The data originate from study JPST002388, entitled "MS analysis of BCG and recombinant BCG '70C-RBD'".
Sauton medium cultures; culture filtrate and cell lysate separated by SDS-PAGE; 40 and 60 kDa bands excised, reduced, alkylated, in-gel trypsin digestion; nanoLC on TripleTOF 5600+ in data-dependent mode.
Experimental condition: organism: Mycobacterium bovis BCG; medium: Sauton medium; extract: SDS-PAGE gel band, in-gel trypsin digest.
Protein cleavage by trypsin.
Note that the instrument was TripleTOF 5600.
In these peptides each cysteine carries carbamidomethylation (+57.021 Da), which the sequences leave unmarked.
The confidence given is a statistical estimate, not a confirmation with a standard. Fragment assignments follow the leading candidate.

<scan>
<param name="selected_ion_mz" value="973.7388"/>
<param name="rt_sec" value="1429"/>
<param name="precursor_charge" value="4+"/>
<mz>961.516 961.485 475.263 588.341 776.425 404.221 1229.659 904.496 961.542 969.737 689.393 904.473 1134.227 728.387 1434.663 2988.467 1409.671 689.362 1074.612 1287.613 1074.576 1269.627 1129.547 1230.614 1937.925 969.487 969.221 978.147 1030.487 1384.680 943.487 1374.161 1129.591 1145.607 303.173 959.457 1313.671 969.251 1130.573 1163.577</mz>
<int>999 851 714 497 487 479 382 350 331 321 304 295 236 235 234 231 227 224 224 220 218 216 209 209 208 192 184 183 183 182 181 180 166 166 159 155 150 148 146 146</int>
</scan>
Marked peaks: {"y2+ +QR": 303.17, "y3+ +T": 404.22, "y4+ +A": 475.26, "y5+ +L": 588.34, "y6+ +T": 689.39, "y7+ +S": 776.43, "y8+ +Q": 904.50, "y9+ +G": 961.52, "y10+ +I": 1074.58, "y11+ +A": 1145.61, "y18++": 943.49, "y24++": 1229.66, "b7+": 728.39, "b9+ +CA": 959.46, "b10+ +A": 1030.49, "b11+ +V": 1129.55, "b12+ +T": 1230.61, "b13+ +G": 1287.61, "b14+ +M[Oxidation]": 1434.66, "b27++": 1374.16, "b28++ +A": 1409.67, "b30+ +IG": 2988.47, "b13-H2O+": 1269.63, "prec-H2O++++": 969.25, "prec-NH3++++": 969.49, "prec-NH3++++ 13C": 969.74}
Match: LALDSDLCAAVTGM[Oxidation]PGPLAHPGLVCDVAIGQSTLATQR - fairly high, 90%
Modified residues: oxidation on M14 | Calculated mass: 3890.9329 Da | Cleavages seen: 18 of 37 | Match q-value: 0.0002 | Measured neutral mass: 3890.926 Da